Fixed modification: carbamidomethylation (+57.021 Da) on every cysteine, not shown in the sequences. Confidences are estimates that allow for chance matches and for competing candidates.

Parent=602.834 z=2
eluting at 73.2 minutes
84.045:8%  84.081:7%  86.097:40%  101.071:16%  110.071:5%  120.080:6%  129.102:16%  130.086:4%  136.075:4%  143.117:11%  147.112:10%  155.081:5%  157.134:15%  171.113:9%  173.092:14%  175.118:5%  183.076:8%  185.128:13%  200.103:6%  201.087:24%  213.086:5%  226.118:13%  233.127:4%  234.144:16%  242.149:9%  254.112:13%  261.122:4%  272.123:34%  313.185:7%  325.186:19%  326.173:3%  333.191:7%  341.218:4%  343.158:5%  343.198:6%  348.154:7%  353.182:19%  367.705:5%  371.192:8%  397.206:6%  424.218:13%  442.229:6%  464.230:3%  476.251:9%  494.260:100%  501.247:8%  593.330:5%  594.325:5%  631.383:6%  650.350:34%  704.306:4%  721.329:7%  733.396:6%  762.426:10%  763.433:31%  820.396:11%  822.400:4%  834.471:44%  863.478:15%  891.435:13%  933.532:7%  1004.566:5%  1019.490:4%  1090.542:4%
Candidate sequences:
  EAAVALGVPYSK (confident, 99%)
Modified residues: none
Formula: C55H89N13O17
Calculated mass: 1203.6499 Da
Backbone bonds with an ion: 10 of 11
Protein match: High affinity arginine ABC transporter permease (BATR1942_10295, A0ABN3ZAQ5)
Protein's organism: Bacillus atrophaeus
Marked peaks:
| m/z | ion |
|---|---|
| 147.112 | y1 |
| 234.144 | y2 |
| 397.206 | y3 |
| 494.260 | y4 |
| 593.330 | y5 |
| 650.350 | y6 |
| 763.433 | y7 |
| 834.471 | y8 |
| 933.532 | y9 |
| 201.087 | b2 |
| 272.123 | b3 |
| 371.192 | b4 |
| 442.229 | b5 |
| 129.102 | y1-H2O |
| 130.086 | y1-NH3 |
| 476.251 | y4-H2O |
| 183.076 | b2-H2O |
| 254.112 | b3-H2O |
| 353.182 | b4-H2O |
| 424.218 | b5-H2O |
| 173.092 | a2 |
| 343.198 | a4 |
| 143.117 | int. AV-CO |
| 171.113 | int. AV |
| 233.127 | int. PY-CO |
| 242.149 | int. AAV |
| 261.122 | int. PY |
| 341.218 | int. VALG |
| 348.154 | int. PYS |
| 84.045 | Imm-E-H2O |
| 84.081 | Imm-K-NH3 |
| 86.097 | Imm-L/I |
| 136.075 | Imm-Y |
Apparently also in the isolation window: IAQAVQEMWK/2 at m/z 602.31, with b2 185.128, b3 313.185, y2 333.191, y3 464.230, y5 721.329, y6 820.396, y7 891.435, y8 1019.490

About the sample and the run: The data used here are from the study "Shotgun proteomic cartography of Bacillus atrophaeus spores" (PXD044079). Organism: Bacillus atrophaeus ATCC 9372. Conditions of this sample: strain: ATCC 9372; material: spores; extract: SDS-PAGE single band, trypsin digest. The peptides come from proteins digested with trypsin. Instrument of acquisition: Q Exactive HF.